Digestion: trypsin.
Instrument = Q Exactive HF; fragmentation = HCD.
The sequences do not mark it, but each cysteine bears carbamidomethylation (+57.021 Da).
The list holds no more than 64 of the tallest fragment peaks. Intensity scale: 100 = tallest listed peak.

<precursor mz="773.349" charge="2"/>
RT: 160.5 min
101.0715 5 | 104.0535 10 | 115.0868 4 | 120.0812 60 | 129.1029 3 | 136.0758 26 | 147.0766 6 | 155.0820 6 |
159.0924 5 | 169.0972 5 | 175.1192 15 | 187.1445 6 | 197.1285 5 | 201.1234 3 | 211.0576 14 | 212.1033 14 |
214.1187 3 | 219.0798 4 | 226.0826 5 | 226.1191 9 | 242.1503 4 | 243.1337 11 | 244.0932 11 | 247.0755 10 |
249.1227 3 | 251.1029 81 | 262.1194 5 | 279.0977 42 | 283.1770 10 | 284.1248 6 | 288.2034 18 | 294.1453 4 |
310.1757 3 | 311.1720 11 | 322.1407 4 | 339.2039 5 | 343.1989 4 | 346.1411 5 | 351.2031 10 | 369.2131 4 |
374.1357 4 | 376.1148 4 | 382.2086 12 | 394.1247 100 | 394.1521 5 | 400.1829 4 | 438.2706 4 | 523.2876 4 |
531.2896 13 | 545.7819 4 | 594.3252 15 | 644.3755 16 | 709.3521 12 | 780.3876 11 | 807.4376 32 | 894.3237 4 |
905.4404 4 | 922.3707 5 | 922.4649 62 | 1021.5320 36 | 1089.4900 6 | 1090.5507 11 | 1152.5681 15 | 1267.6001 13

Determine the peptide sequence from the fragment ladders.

The 2+ precursor at m/z 773.349 corresponds to a neutral mass of 1544.683 Da.

y fragments, read from the C-terminus, starting with one water and one proton (19.018):
y1 175.1192: +156.1014 = R
y2 288.2034: +113.0842 = L/I
y4 531.2896: +243.0862 = a gap that may be D + Q, or E + N, or G + W (this step gives no order)
y5 644.3755: +113.0859 = L/I
y6 807.4376: +163.0621 = Y
y7 922.4649: +115.0273 = D
y8 1021.5320: +99.0671 = V
y9 1152.5681: +131.0361 = M
y10 1267.6001: +115.0320 = D
Final y -> MH+: 278.09 = a gap that may be D + Y, or F + M, or M + M(+15.99) (this step gives no order)

Starting from a proton (1.007), the b series reads from the N-terminus:
b2 279.0977: +278.0904 = a gap that may be D + Y, or F + M, or M + M(+15.99) (this step gives no order)
b3 394.1247: +115.0270 = D

Sequence with mass gaps: {278.0904}DMVDYL{243.0862}LR. Any L could be I.

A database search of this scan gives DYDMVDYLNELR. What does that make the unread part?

278.0904 = DY (calculated 278.090)
243.0862 = NE (calculated 243.086)
Whole peptide: calculated 1544.682 Da, measured 1544.683.

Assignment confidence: 99%
Annotation:
* 104.0535 = M immonium
* 136.0758 = Y immonium
* 175.1192 = y1+
* 219.0798 = internal DM-CO
* 226.0826 = internal NE-H2O
* 243.1337 = internal EL
* 244.0932 = internal NE
* 247.0755 = internal DM
* 251.1029 = a2+
* 279.0977 = b2+
* 288.2034 = y2+
* 346.1411 = internal DMV
* 376.1148 = b3-H2O+
* 394.1247 = b3+
* 531.2896 = y4+
* 644.3755 = y5+
* 807.4376 = y6+
* 905.4404 = y7-NH3+
* 922.4649 = y7+
* 1021.5320 = y8+
* 1152.5681 = y9+
* 1267.6001 = y10+